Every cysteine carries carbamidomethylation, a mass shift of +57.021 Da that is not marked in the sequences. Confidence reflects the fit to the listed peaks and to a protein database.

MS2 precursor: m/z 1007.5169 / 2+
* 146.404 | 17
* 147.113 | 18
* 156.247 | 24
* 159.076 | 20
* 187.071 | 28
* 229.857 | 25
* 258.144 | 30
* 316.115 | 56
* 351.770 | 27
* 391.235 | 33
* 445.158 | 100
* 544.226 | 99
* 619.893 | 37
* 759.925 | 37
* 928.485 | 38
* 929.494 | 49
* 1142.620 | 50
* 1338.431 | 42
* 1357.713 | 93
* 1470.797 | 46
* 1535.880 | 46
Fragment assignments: y1 +K at 147.113, y3 +MI at 391.235, y8 at 928.485, y10 +TI at 1142.620, y12 +SQ at 1357.713, y13 +I at 1470.797, b2 +DA at 187.071, b3 +E at 316.115, b4 +E at 445.158, b5 +V at 544.226, a2 at 159.076
Rank 1: DAEEVISQTIHTIADMIK (99%)
Modifications: none | Molecular formula: C86H144N22O31S | Matched intensity: 64% | Precursor neutral mass: 2013.019 Da | Residues the ladder does not order: D1-A2, S7-Q8, T9-I10, H11-D15, M16-I17

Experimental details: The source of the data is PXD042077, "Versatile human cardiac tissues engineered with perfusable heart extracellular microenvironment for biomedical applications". Organism: Sus scrofa domesticus. Enzymatic digestion was performed using trypsin. The fragmentation method was HCD, and the measurements were made on Q Exactive HF.